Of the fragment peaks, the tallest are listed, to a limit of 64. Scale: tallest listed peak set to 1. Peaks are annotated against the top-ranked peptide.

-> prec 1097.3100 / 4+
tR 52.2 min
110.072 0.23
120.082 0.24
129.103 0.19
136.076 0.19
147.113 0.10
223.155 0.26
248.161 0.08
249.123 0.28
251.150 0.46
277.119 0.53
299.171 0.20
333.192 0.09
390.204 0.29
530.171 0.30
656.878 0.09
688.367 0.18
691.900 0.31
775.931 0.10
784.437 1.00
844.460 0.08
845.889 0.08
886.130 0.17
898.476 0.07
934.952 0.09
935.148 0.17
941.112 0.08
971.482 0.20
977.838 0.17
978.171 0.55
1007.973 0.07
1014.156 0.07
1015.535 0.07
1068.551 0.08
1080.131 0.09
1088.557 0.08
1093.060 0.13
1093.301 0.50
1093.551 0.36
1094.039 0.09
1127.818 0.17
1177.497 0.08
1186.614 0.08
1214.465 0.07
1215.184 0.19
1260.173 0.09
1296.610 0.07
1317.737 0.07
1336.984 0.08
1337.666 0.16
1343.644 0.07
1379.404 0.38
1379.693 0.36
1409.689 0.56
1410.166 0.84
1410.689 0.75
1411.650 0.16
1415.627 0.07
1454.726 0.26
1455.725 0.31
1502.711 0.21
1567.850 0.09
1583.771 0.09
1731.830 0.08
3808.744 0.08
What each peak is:
- 147.11: y1
- 248.16: y2
- 1454.73: y12
- 1583.77: y13
- 1007.97: y16^2
- 1409.69: y23^2
- 251.15: b2
- 691.90: b12^2
- 1567.85: b14
- 784.44: b14^2
- 898.48: b16^2
- 1015.54: b18^2
- 977.84: b25^3
- 129.10: y1-H2O
- 775.93: b14-NH3^2
- 223.16: a2
- 390.20: internal LEF
- 110.07: immonium H
- 120.08: immonium F
- 136.08: immonium Y
- 978.17: b25^3 isotope
- 1455.73: y12 isotope
Suggested sequence: HLKDIKVKFSDAGQPMSFVLEFHFEPNEYFTNEVLTK via the M+1 peak (probable, 85%) / none of these (outside chance, 15%)
Modified residues: none | Chemical formula: C204H302N48O58S | Theoretical neutral mass: 4384.1878 Da | Matched intensity: 42% | Bonds covered: 10 of 36 | Protein match: Nucleosome assembly protein 1-like 1 (NAP1L1, P55209) | Location: 195-231 | Organism: Homo sapiens | Precursor neutral mass: 4385.211 Da (M+1 peak)

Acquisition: Species sampled: Homo sapiens. The peptides result from digestion with trypsin. Precursors were fragmented using HCD.